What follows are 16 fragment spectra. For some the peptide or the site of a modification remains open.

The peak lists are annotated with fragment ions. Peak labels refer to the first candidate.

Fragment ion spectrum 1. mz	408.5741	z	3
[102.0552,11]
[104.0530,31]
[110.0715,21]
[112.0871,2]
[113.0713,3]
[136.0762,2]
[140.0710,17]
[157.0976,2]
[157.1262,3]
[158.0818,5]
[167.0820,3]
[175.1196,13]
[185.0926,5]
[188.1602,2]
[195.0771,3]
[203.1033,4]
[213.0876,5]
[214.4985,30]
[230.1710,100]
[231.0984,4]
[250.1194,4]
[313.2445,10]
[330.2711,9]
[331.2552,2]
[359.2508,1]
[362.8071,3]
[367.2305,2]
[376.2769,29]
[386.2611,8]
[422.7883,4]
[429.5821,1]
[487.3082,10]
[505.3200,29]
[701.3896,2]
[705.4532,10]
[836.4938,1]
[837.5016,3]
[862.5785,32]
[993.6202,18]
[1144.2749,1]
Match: no confident match

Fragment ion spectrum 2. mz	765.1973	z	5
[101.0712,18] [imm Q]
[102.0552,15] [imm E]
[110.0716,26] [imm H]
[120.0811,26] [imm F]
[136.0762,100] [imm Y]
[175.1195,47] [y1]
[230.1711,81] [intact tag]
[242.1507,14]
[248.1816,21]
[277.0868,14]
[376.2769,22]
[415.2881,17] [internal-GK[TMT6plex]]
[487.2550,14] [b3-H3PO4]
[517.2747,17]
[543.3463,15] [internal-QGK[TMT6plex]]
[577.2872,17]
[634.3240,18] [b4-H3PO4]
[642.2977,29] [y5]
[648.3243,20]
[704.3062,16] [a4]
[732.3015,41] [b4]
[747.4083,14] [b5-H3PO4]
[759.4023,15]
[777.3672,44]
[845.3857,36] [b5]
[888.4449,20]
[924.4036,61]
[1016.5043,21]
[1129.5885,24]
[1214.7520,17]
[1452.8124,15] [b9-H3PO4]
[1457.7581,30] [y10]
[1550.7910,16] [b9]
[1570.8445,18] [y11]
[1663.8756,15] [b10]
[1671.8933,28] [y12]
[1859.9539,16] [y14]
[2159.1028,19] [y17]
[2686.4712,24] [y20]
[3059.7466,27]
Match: [TMT6plex]-MS[Phospho]GFIYQGK[TMT6plex]LPTTGMTITK[TMT6plex]LEDSENHR - 90%
Calculated mass: 3820.9502 Da; Order not shown by the fragments: M1-F4, Y6-Q7, G8-K9, P11-T13, G14-M15, T18-D22, S23-H26

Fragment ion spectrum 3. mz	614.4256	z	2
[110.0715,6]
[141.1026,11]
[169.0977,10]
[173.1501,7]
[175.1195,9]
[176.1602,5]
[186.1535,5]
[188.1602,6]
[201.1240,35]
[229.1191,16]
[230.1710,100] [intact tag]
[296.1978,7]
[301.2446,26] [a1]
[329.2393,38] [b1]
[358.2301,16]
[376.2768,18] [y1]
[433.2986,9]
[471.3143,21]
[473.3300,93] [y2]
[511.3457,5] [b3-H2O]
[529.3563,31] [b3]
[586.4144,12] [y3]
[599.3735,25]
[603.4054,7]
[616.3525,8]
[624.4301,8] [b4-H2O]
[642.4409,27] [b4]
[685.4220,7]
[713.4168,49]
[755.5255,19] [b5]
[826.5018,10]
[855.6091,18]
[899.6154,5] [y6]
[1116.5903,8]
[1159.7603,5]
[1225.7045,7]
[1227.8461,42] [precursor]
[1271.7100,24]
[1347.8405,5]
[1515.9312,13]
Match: [TMT6plex]-VISLLPK[TMT6plex] - 40% / [TMT6plex]-VVTIIPK[TMT6plex] - 35%
The fragments do not clearly separate these candidates.

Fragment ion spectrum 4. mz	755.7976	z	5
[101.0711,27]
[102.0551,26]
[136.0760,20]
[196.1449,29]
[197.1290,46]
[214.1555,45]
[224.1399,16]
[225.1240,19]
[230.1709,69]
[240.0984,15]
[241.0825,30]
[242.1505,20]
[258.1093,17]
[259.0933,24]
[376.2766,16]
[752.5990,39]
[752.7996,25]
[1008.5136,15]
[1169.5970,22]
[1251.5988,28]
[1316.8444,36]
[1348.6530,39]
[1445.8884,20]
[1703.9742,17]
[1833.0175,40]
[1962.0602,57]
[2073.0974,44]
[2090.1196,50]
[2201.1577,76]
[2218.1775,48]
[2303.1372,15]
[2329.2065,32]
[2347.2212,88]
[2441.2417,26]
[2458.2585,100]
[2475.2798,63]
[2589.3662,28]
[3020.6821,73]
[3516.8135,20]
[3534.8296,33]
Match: unassigned

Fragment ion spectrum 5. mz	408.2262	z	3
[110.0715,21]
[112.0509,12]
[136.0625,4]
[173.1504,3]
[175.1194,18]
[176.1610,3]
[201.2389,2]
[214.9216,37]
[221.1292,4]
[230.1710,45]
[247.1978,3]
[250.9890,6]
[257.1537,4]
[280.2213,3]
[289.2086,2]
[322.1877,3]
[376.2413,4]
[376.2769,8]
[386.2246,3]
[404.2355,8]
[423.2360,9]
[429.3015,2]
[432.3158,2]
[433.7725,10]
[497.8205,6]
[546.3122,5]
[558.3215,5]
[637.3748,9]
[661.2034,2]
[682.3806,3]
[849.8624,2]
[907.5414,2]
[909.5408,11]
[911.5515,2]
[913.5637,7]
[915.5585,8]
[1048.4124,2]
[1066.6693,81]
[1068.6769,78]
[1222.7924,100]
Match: no reliable match

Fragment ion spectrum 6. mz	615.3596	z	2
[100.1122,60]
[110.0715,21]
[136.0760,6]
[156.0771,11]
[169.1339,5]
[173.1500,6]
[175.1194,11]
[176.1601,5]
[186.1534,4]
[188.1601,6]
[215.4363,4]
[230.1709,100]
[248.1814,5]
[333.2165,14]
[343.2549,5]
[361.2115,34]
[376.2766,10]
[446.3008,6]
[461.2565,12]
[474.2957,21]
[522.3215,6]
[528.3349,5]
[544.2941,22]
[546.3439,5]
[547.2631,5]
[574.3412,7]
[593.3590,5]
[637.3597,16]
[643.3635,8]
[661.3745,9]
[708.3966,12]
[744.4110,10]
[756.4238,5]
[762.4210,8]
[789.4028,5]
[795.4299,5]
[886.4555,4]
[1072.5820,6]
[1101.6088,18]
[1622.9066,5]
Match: not identified

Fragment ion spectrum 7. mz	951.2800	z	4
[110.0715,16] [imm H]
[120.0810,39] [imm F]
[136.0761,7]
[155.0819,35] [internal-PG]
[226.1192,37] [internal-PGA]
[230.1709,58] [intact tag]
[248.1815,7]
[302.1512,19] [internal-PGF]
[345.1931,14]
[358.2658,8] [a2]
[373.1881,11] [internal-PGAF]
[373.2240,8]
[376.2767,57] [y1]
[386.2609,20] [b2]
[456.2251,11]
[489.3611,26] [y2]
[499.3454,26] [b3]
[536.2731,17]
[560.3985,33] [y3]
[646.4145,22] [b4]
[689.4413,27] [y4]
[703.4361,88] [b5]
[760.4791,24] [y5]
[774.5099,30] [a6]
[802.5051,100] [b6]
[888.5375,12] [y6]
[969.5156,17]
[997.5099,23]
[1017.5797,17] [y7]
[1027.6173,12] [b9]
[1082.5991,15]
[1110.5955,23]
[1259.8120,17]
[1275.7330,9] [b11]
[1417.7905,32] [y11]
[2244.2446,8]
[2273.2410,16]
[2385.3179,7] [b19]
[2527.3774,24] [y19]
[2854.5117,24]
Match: [TMT6plex]-GVLFGVPGAFTPGC[Carbamidomethyl]SK[TMT6plex]THLPGFVEQAEALK[TMT6plex] - 99%
Calculated mass: 3801.0896 Da; Order not shown by the fragments: G1-V2, P7-A9, F10-T11, P12-L19, P20-V23

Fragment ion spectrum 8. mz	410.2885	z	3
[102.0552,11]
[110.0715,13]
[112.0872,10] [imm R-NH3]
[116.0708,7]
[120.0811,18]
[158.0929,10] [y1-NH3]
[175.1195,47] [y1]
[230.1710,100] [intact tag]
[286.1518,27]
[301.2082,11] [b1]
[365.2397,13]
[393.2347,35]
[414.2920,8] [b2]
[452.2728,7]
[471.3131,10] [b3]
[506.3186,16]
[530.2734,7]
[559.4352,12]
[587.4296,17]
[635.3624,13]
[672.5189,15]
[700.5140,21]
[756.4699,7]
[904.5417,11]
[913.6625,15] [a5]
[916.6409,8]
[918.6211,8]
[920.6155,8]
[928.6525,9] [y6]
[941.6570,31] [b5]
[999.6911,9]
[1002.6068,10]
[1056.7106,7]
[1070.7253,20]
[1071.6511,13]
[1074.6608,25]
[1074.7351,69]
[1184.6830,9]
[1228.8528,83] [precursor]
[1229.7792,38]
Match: [TMT6plex]-AIGLK[TMT6plex]LR - 50% / [TMT6plex]-ALGLK[TMT6plex]LR - 10% / [TMT6plex]-ALGILK[TMT6plex]R - 10%

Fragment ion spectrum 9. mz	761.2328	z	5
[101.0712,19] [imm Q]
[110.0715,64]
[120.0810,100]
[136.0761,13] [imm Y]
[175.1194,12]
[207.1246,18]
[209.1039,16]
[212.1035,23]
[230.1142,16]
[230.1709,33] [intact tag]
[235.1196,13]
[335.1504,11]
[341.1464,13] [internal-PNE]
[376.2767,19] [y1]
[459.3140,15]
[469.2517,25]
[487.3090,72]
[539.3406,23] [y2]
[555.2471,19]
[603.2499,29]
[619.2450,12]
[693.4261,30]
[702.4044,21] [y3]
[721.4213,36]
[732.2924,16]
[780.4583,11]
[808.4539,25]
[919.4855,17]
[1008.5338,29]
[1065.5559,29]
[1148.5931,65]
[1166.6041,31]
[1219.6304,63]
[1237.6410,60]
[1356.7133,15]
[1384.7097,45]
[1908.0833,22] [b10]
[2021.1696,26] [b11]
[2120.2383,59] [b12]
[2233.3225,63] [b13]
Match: [TMT6plex]-VK[TMT6plex]NSEEQYNK[TMT6plex]IVIPNEESVVIYYK[TMT6plex] - 90%
Calculated mass: 3801.1376 Da; Order not shown by the fragments: V1-K10, P14-I21

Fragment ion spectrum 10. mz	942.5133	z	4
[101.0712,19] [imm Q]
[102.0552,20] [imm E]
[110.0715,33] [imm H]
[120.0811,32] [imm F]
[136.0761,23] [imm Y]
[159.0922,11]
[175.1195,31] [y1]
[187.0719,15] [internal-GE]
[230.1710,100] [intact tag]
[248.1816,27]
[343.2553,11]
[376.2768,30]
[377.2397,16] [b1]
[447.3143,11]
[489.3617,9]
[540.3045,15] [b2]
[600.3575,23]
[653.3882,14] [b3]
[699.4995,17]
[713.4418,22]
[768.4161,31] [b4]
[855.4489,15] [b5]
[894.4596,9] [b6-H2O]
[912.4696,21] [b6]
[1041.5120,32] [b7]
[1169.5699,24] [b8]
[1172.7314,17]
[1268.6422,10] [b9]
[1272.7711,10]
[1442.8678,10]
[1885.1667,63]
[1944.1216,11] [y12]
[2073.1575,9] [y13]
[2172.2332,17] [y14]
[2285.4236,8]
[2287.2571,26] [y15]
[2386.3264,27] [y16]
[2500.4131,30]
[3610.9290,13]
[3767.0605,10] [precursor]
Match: [TMT6plex]-FYLDSGEQVLVDVETK[TMT6plex]SNK[TMT6plex]EIMEHIR - 99%
Calculated mass: 3766.0220 Da; Order not shown by the fragments: T15-I25

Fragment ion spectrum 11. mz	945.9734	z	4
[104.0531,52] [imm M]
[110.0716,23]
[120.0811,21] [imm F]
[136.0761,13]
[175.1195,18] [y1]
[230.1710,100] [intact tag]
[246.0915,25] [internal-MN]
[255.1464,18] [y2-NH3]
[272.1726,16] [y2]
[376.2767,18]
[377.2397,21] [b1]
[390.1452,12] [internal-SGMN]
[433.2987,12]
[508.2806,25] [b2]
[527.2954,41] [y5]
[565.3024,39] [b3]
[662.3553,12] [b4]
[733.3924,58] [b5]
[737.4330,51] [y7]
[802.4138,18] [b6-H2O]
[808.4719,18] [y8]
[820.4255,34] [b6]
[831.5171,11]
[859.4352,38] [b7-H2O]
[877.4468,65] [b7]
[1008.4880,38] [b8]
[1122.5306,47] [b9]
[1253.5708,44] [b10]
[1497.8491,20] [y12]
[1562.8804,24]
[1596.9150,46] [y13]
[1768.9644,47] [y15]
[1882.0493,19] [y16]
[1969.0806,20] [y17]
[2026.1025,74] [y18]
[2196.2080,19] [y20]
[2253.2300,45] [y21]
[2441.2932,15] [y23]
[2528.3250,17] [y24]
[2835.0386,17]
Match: [TMT6plex]-FMGPASGMNMSGMGGLGSLGDVSK[TMT6plex]NMAPLPSAPR - 99%
Calculated mass: 3779.8695 Da; Order not shown by the fragments: G12-M13, G15-L16, G20-D21, S23-M26, P28-L29, P30-A32

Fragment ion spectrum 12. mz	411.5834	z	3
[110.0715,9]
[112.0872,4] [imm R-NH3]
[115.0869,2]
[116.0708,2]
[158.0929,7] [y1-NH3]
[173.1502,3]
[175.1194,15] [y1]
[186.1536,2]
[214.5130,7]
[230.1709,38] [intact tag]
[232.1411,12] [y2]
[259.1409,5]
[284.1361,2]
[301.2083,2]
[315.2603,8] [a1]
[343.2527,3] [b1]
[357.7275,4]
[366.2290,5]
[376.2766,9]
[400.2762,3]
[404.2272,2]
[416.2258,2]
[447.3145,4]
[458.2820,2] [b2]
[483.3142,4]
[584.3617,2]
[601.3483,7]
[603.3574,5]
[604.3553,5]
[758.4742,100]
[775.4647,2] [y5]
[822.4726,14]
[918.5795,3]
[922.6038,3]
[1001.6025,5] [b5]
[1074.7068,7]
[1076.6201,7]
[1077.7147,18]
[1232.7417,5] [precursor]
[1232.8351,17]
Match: [TMT6plex]-LDAK[TMT6plex]DGR - 60%

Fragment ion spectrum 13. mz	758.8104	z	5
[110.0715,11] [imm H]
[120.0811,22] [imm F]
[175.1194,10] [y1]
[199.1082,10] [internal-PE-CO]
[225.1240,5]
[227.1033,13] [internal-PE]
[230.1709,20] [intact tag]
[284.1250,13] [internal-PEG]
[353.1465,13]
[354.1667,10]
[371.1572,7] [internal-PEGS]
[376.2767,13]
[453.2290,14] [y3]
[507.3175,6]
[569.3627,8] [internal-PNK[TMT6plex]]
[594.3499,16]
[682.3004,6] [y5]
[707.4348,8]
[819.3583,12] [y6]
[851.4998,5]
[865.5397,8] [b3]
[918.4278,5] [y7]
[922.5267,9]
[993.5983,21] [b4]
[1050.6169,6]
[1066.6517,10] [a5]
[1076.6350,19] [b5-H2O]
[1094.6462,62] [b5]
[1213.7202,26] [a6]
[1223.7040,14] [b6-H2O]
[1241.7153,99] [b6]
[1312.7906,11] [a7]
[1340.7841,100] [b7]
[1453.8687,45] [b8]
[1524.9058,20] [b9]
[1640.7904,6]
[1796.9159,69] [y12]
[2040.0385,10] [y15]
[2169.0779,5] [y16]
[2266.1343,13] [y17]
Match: [TMT6plex]-K[TMT6plex]FMQTFVLAPEGSVPNK[TMT6plex]FYVHNDMFR - 99%
Calculated mass: 3789.0143 Da; Order not shown by the fragments: K1-M3, G12-V14, P15-Y19, N22-D23, M24-F25

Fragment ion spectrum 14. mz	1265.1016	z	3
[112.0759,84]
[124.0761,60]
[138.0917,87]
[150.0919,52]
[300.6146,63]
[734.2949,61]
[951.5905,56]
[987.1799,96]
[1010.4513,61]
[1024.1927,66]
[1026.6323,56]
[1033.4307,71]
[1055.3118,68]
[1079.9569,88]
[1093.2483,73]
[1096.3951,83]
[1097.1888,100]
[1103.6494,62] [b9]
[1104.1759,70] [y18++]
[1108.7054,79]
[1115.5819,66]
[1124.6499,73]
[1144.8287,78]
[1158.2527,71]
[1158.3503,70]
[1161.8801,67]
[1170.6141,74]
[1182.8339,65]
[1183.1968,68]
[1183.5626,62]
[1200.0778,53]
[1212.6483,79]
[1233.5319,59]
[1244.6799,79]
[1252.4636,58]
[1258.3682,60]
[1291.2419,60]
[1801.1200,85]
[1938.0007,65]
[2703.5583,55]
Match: [TMT6plex]-TGGM[Oxidation]VVITVLLSVAM[Oxidation]FLLVLGFIIALALGSRK[TMT6plex] - 55%

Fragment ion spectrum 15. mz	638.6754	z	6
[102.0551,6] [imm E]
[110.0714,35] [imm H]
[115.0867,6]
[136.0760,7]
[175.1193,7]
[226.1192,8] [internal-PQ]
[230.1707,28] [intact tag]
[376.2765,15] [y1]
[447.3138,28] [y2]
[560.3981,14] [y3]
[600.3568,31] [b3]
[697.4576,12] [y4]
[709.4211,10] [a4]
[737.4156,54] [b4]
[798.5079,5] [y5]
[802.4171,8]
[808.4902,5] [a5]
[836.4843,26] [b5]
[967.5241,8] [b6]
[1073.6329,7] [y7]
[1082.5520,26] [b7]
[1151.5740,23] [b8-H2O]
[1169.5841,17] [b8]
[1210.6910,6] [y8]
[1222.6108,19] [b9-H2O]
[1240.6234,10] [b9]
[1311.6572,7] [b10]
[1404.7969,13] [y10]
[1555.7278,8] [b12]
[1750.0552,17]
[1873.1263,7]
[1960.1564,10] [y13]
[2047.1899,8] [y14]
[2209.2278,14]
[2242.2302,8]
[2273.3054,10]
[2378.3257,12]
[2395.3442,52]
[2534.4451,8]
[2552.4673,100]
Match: [TMT6plex]-QLEHVMDSAAEDPQSPK[TMT6plex]TPPHFQTHLAK[TMT6plex] - 99%
Calculated mass: 3826.0081 Da; Order not shown by the fragments: Q1-E3, E11-D12, P13-Q14, P16-T18, F22-Q23

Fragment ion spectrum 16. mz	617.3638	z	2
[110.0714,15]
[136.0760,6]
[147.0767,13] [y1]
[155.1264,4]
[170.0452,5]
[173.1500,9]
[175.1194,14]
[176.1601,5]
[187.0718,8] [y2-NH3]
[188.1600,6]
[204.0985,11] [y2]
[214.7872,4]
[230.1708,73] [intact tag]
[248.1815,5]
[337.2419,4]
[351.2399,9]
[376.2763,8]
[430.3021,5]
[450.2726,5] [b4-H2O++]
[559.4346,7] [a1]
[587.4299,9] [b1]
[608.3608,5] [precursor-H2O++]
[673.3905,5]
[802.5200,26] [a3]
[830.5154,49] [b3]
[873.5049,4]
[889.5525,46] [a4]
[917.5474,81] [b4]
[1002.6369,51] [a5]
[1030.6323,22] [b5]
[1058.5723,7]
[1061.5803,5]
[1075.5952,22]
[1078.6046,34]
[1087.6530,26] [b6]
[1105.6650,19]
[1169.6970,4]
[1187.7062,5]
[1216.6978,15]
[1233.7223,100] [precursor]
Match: [TMT6plex]-K[TMT6plex]NESLGQ - 55%

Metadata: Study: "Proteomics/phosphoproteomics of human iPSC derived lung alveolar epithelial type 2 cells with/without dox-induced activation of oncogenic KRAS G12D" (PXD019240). Taxonomy: Homo sapiens. Cleavage enzyme: trypsin. Acquired on Q Exactive HF-X. Fragment peaks have been charge-reduced to 1+ wherever their charge could be determined.